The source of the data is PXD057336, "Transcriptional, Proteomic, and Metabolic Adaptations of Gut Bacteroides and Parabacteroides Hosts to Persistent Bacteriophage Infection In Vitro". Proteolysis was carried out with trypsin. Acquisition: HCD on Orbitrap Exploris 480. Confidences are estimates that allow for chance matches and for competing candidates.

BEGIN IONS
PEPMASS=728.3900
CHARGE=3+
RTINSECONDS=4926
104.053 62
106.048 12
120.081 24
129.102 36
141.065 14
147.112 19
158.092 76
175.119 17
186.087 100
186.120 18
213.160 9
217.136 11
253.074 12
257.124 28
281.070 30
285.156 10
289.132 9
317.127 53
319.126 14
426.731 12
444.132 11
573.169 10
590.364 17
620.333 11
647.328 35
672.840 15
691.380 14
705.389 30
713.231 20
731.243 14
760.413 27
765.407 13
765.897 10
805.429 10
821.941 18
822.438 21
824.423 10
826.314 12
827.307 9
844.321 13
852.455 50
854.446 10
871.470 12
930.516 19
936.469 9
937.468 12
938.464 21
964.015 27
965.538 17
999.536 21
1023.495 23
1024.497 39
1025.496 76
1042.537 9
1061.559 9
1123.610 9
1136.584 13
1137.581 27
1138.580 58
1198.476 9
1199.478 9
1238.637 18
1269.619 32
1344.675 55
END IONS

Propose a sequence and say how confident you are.
NAAGQVLGKPADMGLINMGGLR (confidence 0.90)

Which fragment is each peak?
[(186.087, "b2"), (158.092, "a2"), (104.053, "M immonium"), (1344.675, "y13"), (647.328, "y6"), (257.124, "b3"), (964.015, "y19^2"), (760.413, "y7"), (822.438, "b9-NH3"), (999.536, "y20^2"), (930.516, "y9"), (821.941, "y16^2"), (175.119, "y1"), (672.840, "y13^2"), (871.470, "y17^2"), (285.156, "internal GQV"), (1061.559, "y10")]
Probably co-isolated: NAMLSNMAC[+57.0215]SLIK [z=2] - y1 147.112, b3 317.127, y6 691.380, y8 936.469, y9 1023.495, y10 1136.584